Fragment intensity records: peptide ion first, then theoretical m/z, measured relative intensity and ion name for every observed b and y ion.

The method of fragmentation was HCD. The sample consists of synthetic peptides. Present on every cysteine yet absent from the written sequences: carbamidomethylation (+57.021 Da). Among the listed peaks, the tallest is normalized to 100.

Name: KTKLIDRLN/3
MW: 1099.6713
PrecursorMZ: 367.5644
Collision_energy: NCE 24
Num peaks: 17
133.0608 17 y1
230.1499 19 b2
236.1681 4 b4++
246.1448 3 y2
292.7101 8 b5++
315.6821 10 y5++
358.2449 6 b3
372.2242 3 y6++
402.2459 14 y3
428.2742 5 b7++
436.2716 10 y7++
471.3289 6 b4
484.8162 6 b8++
486.7955 100 y8++
517.2729 98 y4
630.3569 33 y5
743.4410 27 y6

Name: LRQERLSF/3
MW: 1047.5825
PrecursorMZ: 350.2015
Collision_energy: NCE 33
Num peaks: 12
166.0863 37 y1
253.1183 6 y2
270.1924 10 b2
342.2010 100 b5++
398.2510 15 b3
398.7430 10 b6++
442.2591 17 b7++
468.2565 10 y7++
522.3035 4 y4
527.2936 15 b4
651.3461 2 y5
683.3947 2 b5

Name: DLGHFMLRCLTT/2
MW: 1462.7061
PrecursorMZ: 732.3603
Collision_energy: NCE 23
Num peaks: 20
120.0655 1 y1
221.1132 7 y2
229.1183 3 b2
423.1987 23 b4
494.2279 4 y4
565.7653 8 b9++
570.2671 14 b5
589.7941 20 y9++
618.3048 29 y10++
622.3074 52 b10++
650.3290 12 y5
672.8312 100 b11++
674.8469 22 y11++
701.3076 9 b6
763.4131 11 y6
814.3916 7 b7
894.4536 15 y7
970.4927 6 b8
1041.5220 20 y8
1235.6024 2 y10

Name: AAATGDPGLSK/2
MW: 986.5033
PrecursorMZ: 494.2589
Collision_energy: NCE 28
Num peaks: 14
143.0815 77 b2
147.1128 14 y1
214.1186 29 b3
234.1448 9 y2
315.1663 14 b4
387.7032 17 y8++
423.2218 12 y9++
487.2147 2 b6
501.3031 100 y5
616.3301 10 y6
673.3515 76 y7
774.3992 70 y8
845.4363 75 y9
916.4734 2 y10